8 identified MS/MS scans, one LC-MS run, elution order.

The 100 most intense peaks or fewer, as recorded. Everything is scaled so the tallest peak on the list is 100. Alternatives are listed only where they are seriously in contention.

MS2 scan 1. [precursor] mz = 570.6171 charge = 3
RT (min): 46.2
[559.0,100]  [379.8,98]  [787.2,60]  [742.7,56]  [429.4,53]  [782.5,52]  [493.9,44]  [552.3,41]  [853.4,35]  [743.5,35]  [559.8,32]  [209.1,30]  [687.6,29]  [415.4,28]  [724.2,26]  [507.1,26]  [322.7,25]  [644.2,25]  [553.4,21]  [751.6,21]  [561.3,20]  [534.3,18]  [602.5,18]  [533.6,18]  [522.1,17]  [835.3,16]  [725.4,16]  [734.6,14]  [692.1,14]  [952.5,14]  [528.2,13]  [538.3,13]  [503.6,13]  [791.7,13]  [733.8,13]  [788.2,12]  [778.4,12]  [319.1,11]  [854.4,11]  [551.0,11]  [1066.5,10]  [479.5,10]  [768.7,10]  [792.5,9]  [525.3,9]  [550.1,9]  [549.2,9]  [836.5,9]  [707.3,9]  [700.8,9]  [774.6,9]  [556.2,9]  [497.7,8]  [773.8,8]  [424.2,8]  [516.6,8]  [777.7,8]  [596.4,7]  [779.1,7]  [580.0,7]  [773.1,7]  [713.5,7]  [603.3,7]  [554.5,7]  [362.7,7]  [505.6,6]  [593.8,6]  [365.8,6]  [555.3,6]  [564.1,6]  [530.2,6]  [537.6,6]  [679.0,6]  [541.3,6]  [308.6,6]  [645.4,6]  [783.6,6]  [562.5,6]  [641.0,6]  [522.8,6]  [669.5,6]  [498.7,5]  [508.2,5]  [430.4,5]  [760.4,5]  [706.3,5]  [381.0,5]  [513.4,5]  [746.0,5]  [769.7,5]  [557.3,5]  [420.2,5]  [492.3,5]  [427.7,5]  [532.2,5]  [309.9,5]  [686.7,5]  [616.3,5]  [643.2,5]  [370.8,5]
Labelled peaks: 424.2 is y3, 552.3 is y4, 724.2 is y6, 853.4 is y7, 952.5 is y8, 1066.5 is y9, 533.6 is y9 2+, 602.5 is y10 2+, 687.6 is y12 2+, 751.6 is y13 2+, 787.2 is y14 2+, 209.1 is b2, 507.1 is b5, 644.2 is b6, 322.7 is b6 2+, 379.8 is b7 2+, 429.4 is b8 2+, 493.9 is b9 2+, 700.8 is b13 2+, 782.5 is b14 2+, 706.3 is y6-H2O, 707.3 is y6-NH3, 319.1 is b3-H2O, 522.1 is b10 2+ or b14 3+, 508.2 is b5 isotope, 645.4 is b6 isotope, 725.4 is y6 isotope, 854.4 is y7 isotope
Best match: HAQGIHNVEGDKNYK
Reliability: 0.99

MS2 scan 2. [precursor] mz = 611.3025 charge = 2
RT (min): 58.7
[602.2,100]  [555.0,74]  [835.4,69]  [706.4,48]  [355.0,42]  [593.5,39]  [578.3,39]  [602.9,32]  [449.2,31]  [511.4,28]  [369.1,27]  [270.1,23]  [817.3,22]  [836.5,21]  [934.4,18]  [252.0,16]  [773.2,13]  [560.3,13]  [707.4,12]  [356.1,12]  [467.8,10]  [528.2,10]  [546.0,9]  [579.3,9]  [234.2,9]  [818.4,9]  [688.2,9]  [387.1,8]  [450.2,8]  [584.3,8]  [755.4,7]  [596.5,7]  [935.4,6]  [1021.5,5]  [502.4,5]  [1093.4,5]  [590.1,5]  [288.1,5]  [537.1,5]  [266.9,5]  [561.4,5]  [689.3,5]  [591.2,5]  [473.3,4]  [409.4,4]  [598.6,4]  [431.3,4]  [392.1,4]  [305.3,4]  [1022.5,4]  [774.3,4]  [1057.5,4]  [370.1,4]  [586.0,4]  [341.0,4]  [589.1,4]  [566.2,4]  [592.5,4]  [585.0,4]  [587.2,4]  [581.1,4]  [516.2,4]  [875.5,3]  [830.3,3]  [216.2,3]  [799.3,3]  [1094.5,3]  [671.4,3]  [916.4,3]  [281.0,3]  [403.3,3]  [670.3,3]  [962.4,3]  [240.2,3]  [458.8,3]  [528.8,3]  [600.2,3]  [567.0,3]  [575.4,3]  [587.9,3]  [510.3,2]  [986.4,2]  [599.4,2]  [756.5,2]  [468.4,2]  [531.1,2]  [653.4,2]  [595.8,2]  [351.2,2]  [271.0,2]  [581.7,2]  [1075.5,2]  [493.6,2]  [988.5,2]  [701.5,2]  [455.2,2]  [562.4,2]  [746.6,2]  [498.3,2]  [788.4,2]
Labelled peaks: 234.2 is y2, 305.3 is y3, 392.1 is y4, 449.2 is y5, 578.3 is y6, 706.4 is y7, 835.4 is y8, 934.4 is y9, 467.8 is y9 2+, 1021.5 is y10, 511.4 is y10 2+, 555.0 is y11 2+, 387.1 is b4, 516.2 is b5, 773.2 is b7, 830.3 is b8, 988.5 is b10, 1075.5 is b11, 216.2 is y2-H2O, 431.3 is y5-H2O, 560.3 is y6-H2O, 817.3 is y8-H2O, 916.4 is y9-H2O, 546.0 is y11-H2O 2+, 270.1 is b3-H2O, 369.1 is b4-H2O, 755.4 is b7-H2O, 1057.5 is b11-H2O, 602.2 is p-H2O 2+, 450.2 is y5 isotope, 561.4 is y6-H2O isotope, 579.3 is y6 isotope, 707.4 is y7 isotope, 756.5 is b7-H2O isotope, 774.3 is b7 isotope, 818.4 is y8-H2O isotope, 836.5 is y8 isotope, 935.4 is y9 isotope, 1022.5 is y10 isotope
Best match: [Acetyl]-ASSVEKEGSASK
Reliability: 0.99

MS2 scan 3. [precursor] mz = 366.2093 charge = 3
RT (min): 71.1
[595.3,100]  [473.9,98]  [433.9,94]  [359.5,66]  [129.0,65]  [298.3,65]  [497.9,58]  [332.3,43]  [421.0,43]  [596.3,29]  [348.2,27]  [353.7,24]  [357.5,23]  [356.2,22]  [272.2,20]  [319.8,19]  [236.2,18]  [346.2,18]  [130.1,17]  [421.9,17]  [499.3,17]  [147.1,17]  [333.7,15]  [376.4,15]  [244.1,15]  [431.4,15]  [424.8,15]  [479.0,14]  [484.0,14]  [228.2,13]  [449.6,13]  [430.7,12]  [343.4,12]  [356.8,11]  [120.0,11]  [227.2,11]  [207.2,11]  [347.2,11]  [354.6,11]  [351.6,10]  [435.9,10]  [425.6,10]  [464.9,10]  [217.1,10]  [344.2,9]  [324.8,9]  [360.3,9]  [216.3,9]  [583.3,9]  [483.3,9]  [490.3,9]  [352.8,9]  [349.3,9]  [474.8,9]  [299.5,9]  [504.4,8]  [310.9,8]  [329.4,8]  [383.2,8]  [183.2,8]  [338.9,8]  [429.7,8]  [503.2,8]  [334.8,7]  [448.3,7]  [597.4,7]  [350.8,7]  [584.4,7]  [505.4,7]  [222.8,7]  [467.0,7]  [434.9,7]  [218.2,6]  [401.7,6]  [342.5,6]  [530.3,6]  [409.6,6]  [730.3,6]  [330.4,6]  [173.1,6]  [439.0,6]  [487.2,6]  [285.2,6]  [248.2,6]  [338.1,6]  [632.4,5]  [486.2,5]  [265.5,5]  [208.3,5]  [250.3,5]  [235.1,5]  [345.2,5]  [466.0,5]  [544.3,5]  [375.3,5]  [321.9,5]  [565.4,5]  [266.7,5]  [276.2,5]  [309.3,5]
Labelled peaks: 147.1 is y1, 332.3 is y3, 431.4 is y4, 530.3 is y5, 333.7 is b7 2+, 129.0 is y1-H2O
Best match: SSHAIAVVGQK
Reliability: 0.90

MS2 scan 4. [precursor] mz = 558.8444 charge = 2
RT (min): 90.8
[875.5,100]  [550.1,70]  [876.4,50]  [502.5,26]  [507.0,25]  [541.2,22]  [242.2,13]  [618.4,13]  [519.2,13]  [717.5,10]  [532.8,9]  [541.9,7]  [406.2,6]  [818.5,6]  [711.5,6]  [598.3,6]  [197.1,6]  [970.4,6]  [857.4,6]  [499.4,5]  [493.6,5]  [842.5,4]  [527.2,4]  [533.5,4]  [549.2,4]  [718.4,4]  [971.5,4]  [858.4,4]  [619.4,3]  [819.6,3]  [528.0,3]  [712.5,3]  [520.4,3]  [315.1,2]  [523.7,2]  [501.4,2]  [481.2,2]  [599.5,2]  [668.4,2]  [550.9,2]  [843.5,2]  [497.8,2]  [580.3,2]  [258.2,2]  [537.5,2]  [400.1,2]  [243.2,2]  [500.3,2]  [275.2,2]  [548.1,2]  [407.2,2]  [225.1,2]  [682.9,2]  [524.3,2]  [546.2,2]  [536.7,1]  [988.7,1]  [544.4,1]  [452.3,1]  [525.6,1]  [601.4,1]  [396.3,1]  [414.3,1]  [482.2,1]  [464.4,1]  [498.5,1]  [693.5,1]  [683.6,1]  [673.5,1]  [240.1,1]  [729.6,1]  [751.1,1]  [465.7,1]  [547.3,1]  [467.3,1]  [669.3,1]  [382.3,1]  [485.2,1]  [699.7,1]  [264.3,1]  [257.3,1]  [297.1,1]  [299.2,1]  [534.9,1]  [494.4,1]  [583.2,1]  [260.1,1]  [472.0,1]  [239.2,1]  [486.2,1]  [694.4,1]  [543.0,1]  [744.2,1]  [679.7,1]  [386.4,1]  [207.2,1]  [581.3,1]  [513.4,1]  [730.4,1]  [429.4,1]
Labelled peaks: 406.2 is y3, 519.2 is y4, 618.4 is y5, 717.5 is y6, 818.5 is y7, 875.5 is y8, 502.5 is y9 2+, 242.2 is b2, 499.4 is b5, 598.3 is b6, 711.5 is b7, 842.5 is b8, 970.4 is b9, 857.4 is y8-H2O, 481.2 is b5-H2O, 550.1 is p-H2O 2+, 407.2 is y3 isotope, 500.3 is b5 isotope, 520.4 is y4 isotope, 599.5 is b6 isotope, 619.4 is y5 isotope, 712.5 is b7 isotope, 718.4 is y6 isotope, 819.6 is y7 isotope, 843.5 is b8 isotope, 876.4 is y8 isotope, 971.5 is b9 isotope
Best match: LKGTVVLMQK
Reliability: 0.99

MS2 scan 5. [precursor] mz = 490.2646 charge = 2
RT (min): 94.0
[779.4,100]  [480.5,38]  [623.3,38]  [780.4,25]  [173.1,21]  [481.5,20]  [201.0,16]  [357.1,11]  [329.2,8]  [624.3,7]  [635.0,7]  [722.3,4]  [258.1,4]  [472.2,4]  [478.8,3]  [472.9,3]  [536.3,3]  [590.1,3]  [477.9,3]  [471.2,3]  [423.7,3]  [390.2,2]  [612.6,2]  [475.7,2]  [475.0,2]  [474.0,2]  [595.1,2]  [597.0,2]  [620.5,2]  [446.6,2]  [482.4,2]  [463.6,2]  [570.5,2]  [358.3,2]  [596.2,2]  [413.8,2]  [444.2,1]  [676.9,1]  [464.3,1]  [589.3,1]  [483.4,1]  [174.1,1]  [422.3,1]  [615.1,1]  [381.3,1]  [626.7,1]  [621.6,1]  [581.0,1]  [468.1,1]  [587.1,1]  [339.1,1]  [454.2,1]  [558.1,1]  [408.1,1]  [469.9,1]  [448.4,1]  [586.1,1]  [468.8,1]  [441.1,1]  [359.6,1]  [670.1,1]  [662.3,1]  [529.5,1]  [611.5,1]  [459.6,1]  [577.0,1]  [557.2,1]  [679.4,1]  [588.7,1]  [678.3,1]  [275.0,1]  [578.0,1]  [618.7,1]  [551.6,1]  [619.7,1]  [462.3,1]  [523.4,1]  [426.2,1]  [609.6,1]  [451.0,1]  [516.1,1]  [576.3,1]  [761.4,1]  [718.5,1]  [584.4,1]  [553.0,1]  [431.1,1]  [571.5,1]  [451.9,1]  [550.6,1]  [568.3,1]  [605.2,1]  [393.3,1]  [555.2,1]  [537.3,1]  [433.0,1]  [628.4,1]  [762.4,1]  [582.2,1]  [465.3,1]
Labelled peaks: 536.3 is y5, 623.3 is y6, 722.3 is y7, 779.4 is y8, 390.2 is y8 2+, 201.0 is b2, 357.1 is b4, 173.1 is a2, 329.2 is a4, 358.3 is b4 isotope, 537.3 is y5 isotope, 624.3 is y6 isotope, 780.4 is y8 isotope
Best match: SIGVSNFGAK
Reliability: 0.99

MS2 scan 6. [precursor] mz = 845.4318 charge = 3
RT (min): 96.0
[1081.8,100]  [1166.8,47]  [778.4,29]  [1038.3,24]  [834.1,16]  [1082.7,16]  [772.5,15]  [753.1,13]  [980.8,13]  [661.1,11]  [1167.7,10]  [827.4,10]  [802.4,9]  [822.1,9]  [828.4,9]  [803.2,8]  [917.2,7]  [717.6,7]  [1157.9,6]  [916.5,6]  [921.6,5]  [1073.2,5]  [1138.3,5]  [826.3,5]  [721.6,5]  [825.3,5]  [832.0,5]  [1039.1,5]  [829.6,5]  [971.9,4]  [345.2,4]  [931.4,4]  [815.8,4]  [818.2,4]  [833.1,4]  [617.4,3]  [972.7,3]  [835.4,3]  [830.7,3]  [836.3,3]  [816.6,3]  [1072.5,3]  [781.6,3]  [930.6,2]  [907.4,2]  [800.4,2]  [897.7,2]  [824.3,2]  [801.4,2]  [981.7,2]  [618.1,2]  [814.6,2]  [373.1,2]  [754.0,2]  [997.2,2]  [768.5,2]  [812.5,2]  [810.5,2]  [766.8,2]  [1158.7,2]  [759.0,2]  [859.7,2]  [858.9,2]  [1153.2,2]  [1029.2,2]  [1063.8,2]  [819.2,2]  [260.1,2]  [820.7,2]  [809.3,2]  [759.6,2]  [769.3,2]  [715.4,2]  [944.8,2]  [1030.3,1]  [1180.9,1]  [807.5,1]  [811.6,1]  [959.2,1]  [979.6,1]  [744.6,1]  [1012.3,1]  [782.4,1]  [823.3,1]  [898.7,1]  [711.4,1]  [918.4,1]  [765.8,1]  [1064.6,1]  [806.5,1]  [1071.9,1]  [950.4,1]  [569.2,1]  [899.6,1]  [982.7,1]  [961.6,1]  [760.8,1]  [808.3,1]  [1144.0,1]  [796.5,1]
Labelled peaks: 768.5 is y7, 617.4 is y12 2+, 661.1 is y13 2+, 717.6 is y14 2+, 753.1 is y15 2+, 802.4 is y16 2+, 916.5 is y18 2+, 980.8 is y19 2+, 1038.3 is y20 2+, 1081.8 is y21 2+, 1138.3 is y22 2+, 1166.8 is y23 2+, 778.4 is y23 3+, 822.1 is y24 3+, 373.1 is b4, 931.4 is b9, 827.4 is b17 2+
Best match: AMGLSDQDIVALSGGHTIGAAHKER
Reliability: 0.99

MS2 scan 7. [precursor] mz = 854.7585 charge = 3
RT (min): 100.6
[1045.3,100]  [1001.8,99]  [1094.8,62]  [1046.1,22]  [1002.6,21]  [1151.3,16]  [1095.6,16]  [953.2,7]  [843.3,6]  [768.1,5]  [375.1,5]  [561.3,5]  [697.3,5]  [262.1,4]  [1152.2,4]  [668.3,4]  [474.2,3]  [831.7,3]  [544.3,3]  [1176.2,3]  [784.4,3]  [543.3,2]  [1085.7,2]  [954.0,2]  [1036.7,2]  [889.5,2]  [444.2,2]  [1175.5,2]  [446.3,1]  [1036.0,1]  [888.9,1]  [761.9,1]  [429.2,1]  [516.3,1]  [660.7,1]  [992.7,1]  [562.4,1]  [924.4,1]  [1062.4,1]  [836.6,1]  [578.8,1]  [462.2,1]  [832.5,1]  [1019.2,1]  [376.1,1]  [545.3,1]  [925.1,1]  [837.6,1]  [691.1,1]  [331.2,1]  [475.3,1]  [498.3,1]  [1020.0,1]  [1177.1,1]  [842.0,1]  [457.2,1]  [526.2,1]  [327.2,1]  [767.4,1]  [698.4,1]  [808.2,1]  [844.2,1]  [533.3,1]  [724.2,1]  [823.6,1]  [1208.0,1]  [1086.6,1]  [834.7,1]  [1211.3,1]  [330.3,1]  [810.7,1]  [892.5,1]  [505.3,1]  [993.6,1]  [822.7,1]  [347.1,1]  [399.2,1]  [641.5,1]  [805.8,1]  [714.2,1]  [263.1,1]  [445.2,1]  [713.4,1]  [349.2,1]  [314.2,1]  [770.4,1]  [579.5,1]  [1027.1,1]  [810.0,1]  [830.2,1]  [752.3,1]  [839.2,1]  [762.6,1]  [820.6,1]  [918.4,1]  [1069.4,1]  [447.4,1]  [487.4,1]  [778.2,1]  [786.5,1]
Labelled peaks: 831.7 is y13 2+, 953.2 is y16 2+, 1001.8 is y17 2+, 668.3 is y17 3+, 1045.3 is y18 2+, 1094.8 is y19 2+, 1151.3 is y20 2+, 262.1 is b2, 375.1 is b3, 474.2 is b4, 561.3 is b5, 543.3 is b5-H2O, 544.3 is b5-NH3, 376.1 is b3 isotope, 475.3 is b4 isotope, 545.3 is b5-NH3 isotope, 562.4 is b5 isotope
Best match: FNIVSPGADQTIYFPYTETSRR
Reliability: 0.90

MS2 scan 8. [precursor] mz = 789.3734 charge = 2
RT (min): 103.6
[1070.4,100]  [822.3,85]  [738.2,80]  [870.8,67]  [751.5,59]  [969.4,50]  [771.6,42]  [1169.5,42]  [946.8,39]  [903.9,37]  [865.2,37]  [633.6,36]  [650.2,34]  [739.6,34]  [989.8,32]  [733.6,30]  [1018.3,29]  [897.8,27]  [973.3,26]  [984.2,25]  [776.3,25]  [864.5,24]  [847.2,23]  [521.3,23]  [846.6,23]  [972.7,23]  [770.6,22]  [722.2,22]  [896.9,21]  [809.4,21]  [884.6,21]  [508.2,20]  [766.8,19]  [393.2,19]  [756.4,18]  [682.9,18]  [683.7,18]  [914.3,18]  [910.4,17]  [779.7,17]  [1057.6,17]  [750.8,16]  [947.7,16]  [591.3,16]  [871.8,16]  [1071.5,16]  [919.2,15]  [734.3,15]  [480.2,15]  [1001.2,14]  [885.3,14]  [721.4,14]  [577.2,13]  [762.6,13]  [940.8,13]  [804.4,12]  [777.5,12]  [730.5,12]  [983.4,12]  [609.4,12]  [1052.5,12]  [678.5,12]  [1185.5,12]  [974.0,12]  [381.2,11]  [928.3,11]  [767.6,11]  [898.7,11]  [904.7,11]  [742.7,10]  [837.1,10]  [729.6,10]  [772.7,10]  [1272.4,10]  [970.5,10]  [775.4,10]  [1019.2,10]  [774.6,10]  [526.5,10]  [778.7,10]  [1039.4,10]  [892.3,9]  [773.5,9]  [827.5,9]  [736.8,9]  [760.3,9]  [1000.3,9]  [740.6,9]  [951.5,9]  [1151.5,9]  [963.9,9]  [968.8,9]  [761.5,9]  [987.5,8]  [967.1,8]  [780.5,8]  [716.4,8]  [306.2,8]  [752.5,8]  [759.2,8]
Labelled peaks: 306.2 is y2, 393.2 is y3, 521.3 is y4, 650.2 is y5, 751.5 is y6, 822.3 is y7, 969.4 is y8, 1070.4 is y9, 1169.5 is y10, 508.2 is b5, 609.4 is b6, 756.4 is b7, 928.3 is b9, 1185.5 is b11, 1052.5 is y9-H2O, 1151.5 is y10-H2O, 591.3 is b6-H2O, 809.4 is b8-H2O, 910.4 is b9-H2O, 381.2 is a4, 480.2 is a5, 752.5 is y6 isotope, 970.5 is y8 isotope, 1071.5 is y9 isotope
Best match: GFGFVTFATEQSMR
Reliability: 0.99

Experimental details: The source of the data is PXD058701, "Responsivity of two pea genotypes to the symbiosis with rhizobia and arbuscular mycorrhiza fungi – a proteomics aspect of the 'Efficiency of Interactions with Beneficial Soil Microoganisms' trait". The sample originates from Lathyrus oleraceus. Roots ground frozen, phenol extraction with methanol/ammonium acetate precipitation, TCEP/iodoacetamide, trypsin digestion, C18 stage-tip cleanup; label-free nanoLC (PepMap C18) DDA on LTQ-Orbitrap XL. Conditions of this sample: strain: k-3358 (low responsive); material: root; treatment: Rhizobium leguminosarum bv. viciae RCAM 1026 + arbuscular mycorrhizal fungi; time: 4 weeks growth; medium: non-sterile soil. Protease for the digest: trypsin. How were the ions fragmented? By CID. Fragment masses are of low resolution, good to about 0.5 m/z.